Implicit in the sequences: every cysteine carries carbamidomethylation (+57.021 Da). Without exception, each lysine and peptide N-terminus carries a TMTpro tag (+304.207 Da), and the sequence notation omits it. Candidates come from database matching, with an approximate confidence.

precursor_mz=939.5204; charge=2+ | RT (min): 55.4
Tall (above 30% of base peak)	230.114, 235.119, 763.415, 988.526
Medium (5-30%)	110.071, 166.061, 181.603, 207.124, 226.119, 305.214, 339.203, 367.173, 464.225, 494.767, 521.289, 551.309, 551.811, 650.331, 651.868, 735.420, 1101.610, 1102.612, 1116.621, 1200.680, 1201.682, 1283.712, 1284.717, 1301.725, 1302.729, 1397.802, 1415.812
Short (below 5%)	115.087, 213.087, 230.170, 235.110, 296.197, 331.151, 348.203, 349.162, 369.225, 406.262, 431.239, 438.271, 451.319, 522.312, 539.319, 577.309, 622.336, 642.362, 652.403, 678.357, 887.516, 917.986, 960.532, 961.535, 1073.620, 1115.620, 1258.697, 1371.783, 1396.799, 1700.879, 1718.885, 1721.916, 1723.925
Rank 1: TDELPQLVTLPHPN [near certain, 99%]
Calculated mass: 1877.0219 Da; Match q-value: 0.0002; Source protein: Fibronectin (Fn1, P11276); Neutral mass: 1877.026 Da; Termini: one end was not made by the enzyme; Order taken from the database: P5-Q6, P13-N14
Assigned peaks:
230.114 y2+
367.173 y3+
464.225 y4+
577.309 y5+
678.357 y6+
1115.620 y10+
406.262 b1+
521.289 b2+
650.331 b3+
763.415 b4+
988.526 b6+
1101.610 b7+
1200.680 b8+
1301.725 b9+
213.087 y2-NH3+
349.162 y3-H2O+
1283.712 b9-H2O+
1396.799 b10-H2O+
622.336 a3+
735.420 a4+
960.532 a6+
1073.620 a7+
207.124 int(PH-CO)
226.119 int(PQ)
235.119 int(PH)
339.203 int(LPQ)
348.203 int(LPH)
438.271 int(PQLV)
539.319 int(PQLVT)
652.403 int(PQLVTL)
110.071 immonium H
305.214 tag ion
1102.612 b7+ 13C
1116.621 y10+ 13C
1284.717 b9-H2O+ 13C
1302.729 b9+ 13C

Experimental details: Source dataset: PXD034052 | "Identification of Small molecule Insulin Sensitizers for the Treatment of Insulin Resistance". Sample organism: Mus musculus. Sample details: multiplex: pooled TMTpro-16plex channels of mixed experimental conditions. Proteins were cut into peptides with trypsin. Instrument: Orbitrap Eclipse (fragmentation by HCD).